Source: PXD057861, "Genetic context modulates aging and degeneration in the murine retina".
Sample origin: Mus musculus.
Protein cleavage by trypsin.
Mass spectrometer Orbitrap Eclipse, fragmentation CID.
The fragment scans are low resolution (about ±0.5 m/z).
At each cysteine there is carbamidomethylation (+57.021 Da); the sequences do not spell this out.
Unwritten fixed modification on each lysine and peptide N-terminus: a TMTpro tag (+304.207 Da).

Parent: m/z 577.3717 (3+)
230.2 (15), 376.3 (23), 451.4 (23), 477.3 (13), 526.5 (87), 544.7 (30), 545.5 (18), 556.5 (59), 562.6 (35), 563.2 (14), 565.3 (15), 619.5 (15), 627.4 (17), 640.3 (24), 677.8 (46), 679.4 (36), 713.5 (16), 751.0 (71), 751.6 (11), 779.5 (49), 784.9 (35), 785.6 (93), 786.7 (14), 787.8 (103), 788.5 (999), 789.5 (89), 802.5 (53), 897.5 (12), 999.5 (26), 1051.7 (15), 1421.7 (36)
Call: ATTTPAKK
Reliability: probable
Other possibilities: none in contention
PTMs: only the fixed ones | Formula: C59[13C]21H139N13[15N]6O21 | Calculated mass: 1729.0920 Da | Bond coverage: 4 of 7 | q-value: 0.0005 | Precursor neutral mass: 1729.093 Da | Stretches of unproven order: P5-K7
Explained peaks:
230.2 15 n/a
376.3 23 b1
451.4 23 y1
477.3 13 b2
526.5 87 y4^2
544.7 30 n/a
545.5 18 n/a
556.5 59 n/a
562.6 35 n/a
563.2 14 n/a
565.3 15 n/a
619.5 15 n/a
627.4 17 n/a
640.3 24 b7^2
677.8 46 y7^2
679.4 36 b4
713.5 16 n/a
751.0 71 n/a
751.6 11 n/a
779.5 49 n/a
784.9 35 n/a
785.6 93 n/a
786.7 14 n/a
787.8 103 n/a
788.5 999 n/a
789.5 89 n/a
802.5 53 n/a
897.5 12 n/a
999.5 26 n/a
1051.7 15 y4
1421.7 36 n/a